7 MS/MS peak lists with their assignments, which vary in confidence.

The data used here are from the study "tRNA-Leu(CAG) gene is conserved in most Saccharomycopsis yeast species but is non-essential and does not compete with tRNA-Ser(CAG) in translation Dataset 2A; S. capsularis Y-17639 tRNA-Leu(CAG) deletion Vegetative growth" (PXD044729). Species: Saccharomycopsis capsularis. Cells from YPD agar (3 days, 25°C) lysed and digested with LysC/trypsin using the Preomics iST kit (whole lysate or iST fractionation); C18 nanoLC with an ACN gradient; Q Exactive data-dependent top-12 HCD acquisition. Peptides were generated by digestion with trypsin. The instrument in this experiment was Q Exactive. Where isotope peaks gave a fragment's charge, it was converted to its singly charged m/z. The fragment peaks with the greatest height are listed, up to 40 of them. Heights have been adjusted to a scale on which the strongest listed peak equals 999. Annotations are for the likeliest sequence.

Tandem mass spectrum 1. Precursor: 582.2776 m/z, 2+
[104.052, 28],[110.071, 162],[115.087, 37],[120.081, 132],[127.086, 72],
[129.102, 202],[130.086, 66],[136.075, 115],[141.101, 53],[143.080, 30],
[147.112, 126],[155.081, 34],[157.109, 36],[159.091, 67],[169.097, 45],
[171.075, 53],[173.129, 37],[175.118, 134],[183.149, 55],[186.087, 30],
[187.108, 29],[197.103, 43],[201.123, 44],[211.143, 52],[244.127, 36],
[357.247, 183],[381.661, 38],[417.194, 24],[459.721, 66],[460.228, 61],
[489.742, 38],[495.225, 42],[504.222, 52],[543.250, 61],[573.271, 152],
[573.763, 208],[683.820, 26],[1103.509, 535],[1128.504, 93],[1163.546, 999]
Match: no reliable match
Neutral mass: 1162.541 Da

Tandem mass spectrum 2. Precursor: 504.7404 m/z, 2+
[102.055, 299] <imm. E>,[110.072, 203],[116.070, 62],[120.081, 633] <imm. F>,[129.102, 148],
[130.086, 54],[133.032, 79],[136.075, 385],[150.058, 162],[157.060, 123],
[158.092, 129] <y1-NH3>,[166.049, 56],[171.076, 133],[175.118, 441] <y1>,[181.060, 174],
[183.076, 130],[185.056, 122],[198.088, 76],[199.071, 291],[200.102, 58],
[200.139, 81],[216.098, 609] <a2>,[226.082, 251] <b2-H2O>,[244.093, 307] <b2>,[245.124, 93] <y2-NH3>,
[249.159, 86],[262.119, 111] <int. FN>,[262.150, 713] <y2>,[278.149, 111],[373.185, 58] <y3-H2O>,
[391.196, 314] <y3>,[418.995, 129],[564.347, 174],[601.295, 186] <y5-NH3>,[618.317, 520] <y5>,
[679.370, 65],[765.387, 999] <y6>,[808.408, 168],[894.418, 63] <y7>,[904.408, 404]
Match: NEFNIESR (95%)
Elemental formula: C42H65N13O16
Error: -1.0 ppm
Share of listed intensity explained: 62%
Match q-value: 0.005
Neutral mass: 1007.466 Da

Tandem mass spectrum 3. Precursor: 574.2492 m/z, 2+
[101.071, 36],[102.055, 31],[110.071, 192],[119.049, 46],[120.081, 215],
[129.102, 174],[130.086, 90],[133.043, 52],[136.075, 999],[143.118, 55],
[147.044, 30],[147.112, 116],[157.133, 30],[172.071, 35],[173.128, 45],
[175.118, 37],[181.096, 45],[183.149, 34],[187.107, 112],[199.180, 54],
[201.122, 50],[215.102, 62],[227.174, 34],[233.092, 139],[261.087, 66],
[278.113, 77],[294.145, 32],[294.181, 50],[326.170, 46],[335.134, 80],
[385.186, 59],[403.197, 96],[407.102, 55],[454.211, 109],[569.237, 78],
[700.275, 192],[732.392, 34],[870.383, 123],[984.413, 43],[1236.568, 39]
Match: unidentified
Neutral mass: 1146.484 Da

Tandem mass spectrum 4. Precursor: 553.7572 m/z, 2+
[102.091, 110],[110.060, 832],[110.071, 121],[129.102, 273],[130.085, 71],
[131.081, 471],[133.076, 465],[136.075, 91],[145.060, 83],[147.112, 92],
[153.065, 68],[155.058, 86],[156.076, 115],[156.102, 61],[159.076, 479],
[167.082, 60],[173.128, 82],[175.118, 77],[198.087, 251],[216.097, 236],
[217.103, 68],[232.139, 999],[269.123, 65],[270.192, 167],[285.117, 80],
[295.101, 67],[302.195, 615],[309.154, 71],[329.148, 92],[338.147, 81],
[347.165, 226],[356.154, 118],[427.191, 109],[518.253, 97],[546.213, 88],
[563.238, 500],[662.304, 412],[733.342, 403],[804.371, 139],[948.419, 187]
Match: none found
Neutral mass: 1105.500 Da

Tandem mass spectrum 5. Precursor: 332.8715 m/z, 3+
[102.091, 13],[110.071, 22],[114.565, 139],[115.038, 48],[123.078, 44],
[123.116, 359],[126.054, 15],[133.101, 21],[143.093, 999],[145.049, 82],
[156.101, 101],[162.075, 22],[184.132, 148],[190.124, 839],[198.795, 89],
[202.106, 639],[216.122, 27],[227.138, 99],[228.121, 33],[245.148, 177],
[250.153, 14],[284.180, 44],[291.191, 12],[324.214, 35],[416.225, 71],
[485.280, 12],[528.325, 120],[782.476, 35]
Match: no peptide assigned
Neutral mass: 995.593 Da

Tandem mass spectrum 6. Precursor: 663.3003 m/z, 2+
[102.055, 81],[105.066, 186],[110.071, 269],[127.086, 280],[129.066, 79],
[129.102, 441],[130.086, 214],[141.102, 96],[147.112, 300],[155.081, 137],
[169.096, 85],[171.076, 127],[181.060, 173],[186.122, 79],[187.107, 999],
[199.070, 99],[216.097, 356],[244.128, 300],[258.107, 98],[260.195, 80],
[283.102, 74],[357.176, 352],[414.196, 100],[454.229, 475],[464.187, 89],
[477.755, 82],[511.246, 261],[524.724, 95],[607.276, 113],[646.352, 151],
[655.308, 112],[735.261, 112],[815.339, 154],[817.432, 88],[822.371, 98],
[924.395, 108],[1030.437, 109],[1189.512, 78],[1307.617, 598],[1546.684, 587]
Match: no peptide assigned
Neutral mass: 1324.586 Da

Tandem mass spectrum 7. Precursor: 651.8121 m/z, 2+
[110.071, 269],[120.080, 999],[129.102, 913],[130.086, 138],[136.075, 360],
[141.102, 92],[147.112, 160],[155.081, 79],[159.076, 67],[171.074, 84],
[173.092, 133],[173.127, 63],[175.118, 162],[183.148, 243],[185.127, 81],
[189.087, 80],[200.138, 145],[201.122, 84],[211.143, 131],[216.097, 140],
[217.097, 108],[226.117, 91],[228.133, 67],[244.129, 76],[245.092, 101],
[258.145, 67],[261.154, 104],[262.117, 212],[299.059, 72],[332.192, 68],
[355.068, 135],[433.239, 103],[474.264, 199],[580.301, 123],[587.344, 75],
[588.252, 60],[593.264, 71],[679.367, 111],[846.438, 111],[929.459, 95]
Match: unknown
Neutral mass: 1301.610 Da